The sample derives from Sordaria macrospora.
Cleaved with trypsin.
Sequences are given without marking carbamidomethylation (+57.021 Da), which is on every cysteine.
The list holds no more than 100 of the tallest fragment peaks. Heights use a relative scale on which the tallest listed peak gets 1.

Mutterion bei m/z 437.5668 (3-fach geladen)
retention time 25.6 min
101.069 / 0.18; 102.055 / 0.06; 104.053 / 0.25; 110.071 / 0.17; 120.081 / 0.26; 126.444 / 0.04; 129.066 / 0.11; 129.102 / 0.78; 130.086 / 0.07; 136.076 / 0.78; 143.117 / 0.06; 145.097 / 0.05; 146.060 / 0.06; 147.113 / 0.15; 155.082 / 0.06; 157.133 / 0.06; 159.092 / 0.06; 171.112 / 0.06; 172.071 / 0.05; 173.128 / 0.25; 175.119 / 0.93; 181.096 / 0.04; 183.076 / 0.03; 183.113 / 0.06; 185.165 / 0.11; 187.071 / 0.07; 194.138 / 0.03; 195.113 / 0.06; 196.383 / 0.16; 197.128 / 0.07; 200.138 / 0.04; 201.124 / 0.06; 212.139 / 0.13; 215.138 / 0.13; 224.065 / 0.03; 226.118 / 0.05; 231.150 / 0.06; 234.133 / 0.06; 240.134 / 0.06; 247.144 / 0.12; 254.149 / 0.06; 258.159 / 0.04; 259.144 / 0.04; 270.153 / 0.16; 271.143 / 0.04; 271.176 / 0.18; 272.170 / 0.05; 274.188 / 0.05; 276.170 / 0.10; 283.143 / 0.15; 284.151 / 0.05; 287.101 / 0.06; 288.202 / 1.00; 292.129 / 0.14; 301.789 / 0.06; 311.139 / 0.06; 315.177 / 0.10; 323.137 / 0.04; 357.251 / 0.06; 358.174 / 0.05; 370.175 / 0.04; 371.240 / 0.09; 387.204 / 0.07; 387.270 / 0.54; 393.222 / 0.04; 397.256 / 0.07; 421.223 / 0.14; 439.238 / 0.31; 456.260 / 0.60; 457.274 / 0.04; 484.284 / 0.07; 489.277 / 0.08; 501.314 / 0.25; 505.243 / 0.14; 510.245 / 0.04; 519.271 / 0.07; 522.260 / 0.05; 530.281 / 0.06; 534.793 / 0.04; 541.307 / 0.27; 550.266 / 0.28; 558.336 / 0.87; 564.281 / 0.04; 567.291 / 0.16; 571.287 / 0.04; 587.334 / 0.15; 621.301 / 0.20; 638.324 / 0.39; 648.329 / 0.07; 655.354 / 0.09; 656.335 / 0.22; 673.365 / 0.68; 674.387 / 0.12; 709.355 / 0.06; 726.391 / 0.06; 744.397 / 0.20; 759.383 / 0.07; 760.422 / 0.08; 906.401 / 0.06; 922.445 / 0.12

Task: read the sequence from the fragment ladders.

The precursor, m/z 437.5668 with charge state 3+, has neutral mass 1309.679 Da.

The y ions, taken from the C-terminus, build up from water plus a proton (19.018):
y1 175.119: +156.101 = R
y2 288.202: +113.083 = L/I
y3 387.270: +99.068 = V
y4 501.314: +114.044 = N
y5 558.336: +57.022 = G
y6 673.365: +115.029 = D
y7 744.397: +71.032 = A
Gap from the last y ion to MH+: 566.29 = residues not identified by this step

Take a proton (1.007) as the start and read the b series from the N-terminus:
b2 276.170: +275.163 = a gap consistent with F + K
b3 439.238: +163.068 = Y
b4 567.291: +128.053 = Q
b5 638.324: +71.033 = A

That gives [275.163 Da]YQADGNVLR; these steps do not settle the rest. Leu and Ile weigh the same, so both are written L.

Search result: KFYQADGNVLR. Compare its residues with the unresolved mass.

275.163: KF, 275.163 by calculation
Calculated mass 1309.678 Da; observed 1309.679 Da.

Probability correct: 99%
Peaks accounted for:
y1	175.12
y2	288.20
y3	387.27
y3++	194.14
y4	501.31
y5	558.34
y6	673.37
y7	744.40
b2	276.17
b3	439.24
b4	567.29
b4++	284.15
b5	638.32
y2-NH3	271.18
y4-NH3	484.28
y5-NH3	541.31
y6-H2O	655.35
y6-NH3	656.34
y7-H2O	726.39
b2-H2O	258.16
b2-NH3	259.14
b3-H2O	421.22
b4-NH3	550.27
b5-NH3	621.30
b8-H2O	906.40
internal GN	172.07
internal AD	187.07
internal FY-CO	283.14
internal DGN	287.10
internal YQ	292.13
internal FY	311.14
imm Q	101.07
imm F	120.08
imm Y	136.08